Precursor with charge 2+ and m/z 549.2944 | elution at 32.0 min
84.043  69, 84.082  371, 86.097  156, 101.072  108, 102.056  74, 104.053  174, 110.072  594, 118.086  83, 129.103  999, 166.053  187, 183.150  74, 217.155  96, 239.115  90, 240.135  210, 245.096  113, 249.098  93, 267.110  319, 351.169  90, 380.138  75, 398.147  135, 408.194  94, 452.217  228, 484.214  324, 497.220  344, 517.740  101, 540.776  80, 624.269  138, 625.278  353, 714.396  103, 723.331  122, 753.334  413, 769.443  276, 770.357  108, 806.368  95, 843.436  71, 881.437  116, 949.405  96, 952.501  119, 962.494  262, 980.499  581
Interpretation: HEMVQQKVV 99%
Modifications: none
Formula: C47H80N14O14S
Bonds covered: 7 of 8
From protein: Phosphoinositide 3-kinase regulatory subunit 4 (PIK3R4, Q99570)
Position in protein: 534-542
Observed mass: 1096.574 Da
Stretches of unproven order: H1-E2
Peak assignments:
118.086 → y1
217.155 → y2
267.110 → b2
398.147 → b3
497.220 → b4
625.278 → b5
753.334 → b6
881.437 → b7
980.499 → b8
249.098 → b2-H2O
380.138 → b3-H2O
962.494 → b8-H2O
239.115 → a2
952.501 → a8
540.776 → p-NH3(2+)
84.043 → E-H2O immonium
84.082 → K-NH3 immonium
101.072 → Q immonium
102.056 → E immonium
104.053 → M immonium
110.072 → H immonium

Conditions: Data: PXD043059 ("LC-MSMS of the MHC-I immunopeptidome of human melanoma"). Taxon: Homo sapiens. Proteolytic digestion was not part of the sample preparation. The mass spectrometer was orbitrap.